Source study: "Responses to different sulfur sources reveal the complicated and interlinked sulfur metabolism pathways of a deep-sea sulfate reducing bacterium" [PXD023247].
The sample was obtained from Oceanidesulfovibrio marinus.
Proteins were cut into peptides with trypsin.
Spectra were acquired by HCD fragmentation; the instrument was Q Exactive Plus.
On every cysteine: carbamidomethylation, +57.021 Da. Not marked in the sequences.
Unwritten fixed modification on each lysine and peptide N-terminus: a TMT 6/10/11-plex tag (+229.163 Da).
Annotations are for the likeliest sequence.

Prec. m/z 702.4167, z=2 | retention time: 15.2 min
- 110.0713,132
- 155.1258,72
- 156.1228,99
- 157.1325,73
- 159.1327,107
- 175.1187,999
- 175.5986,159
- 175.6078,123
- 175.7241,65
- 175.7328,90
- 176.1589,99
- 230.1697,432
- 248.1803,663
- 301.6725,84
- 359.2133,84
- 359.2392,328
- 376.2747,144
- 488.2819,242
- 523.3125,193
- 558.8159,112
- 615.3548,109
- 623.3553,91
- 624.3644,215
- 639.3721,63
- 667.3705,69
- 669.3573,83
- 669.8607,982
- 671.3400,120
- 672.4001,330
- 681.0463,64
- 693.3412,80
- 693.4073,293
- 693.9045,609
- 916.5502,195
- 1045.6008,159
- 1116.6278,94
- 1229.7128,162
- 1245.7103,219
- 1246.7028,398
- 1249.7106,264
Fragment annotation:
m/z 175.12: y1
m/z 359.24: y3
m/z 488.28: y4
m/z 523.31: y7++
m/z 359.21: b1
m/z 916.55: b4
m/z 1045.60: b5
m/z 1116.63: b6
m/z 558.82: b6++
m/z 1229.71: b7
m/z 615.35: b7++
m/z 671.34: y6-NH3
m/z 693.41: precursor-H2O++
m/z 693.90: precursor-NH3++
m/z 230.17: whole tag
Assignment: EKAEEALR, probability 95%
Modifications: only the fixed ones | Molecular formula: C55[13C]8H108N14[15N]2O19 | Monoisotopic mass: 1402.8186 Da | Backbone bonds with an ion: 5 of 7 | Measured neutral mass: 1402.819 Da | Order not shown by the fragments: K2-E4